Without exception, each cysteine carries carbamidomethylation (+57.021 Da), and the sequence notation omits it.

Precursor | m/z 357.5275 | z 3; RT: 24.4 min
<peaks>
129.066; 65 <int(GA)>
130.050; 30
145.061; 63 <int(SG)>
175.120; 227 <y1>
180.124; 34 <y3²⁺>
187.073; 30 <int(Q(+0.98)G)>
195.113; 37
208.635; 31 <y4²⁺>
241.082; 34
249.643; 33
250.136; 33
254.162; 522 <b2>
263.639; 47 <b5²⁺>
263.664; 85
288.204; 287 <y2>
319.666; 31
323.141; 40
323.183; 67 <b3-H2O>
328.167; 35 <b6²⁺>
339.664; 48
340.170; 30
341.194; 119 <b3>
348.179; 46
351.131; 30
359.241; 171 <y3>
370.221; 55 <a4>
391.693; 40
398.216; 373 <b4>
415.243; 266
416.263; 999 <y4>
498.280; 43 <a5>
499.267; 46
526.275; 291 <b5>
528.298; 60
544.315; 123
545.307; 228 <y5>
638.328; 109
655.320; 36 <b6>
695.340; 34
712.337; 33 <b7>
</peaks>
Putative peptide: RPSGQQ(+0.98)GALR, probability 0.90
Mods: deamidation on Q6; Elemental formula: C43H75N17O15; Monoisotopic mass: 1069.5629 Da; Precursor mass error: -2.0 ppm; Intensity explained: 76%; Bond coverage: 8 of 9; Species: Homo sapiens; Observed mass: 1069.561 Da

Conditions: Sample source (organism): Homo sapiens. The proteins underwent trypsin digestion. Ion dissociation was performed by HCD.